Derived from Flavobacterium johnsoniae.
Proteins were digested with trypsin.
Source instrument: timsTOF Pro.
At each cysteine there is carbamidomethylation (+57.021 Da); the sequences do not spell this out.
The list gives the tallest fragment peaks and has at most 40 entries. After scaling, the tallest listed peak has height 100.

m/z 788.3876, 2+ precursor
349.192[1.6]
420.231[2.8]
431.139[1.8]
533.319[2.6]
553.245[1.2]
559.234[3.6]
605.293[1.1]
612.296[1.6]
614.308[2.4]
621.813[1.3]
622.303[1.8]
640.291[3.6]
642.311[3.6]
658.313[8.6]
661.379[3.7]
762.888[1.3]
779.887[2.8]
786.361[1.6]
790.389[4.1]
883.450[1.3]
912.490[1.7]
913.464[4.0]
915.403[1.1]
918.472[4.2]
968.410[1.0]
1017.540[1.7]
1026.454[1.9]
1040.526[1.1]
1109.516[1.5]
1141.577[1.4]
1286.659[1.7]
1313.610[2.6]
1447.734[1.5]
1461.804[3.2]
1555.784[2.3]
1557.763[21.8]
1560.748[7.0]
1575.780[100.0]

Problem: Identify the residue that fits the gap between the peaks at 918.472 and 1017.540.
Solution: It works out to 99.068, which fits valine (V) (residue mass 99.068).

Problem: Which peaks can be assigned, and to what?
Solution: 349.19 [y3] | 420.23 [y4] | 533.32 [y5] | 661.38 [y6] | 918.47 [y8] | 1017.54 [y9] | 431.14 [b4] | 559.23 [b5] | 658.31 [b6] | 786.36 [b7] | 915.40 [b8] | 614.31 [b11++] | 640.29 [b6-H2O] | 1026.45 [b9-NH3] | 605.29 [b11-H2O++] | 779.89 [parent-NH3++] | 1575.78 [parent]

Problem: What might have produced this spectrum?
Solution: EGEDKVQEQIAMAK [confident, 99%]

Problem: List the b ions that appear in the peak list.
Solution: b4, b5, b6, b7, b8 and b11.

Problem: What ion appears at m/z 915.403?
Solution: Peak at m/z 915.403, assigned b8: the first 8 residues (EGEDKVQE), charge 1+.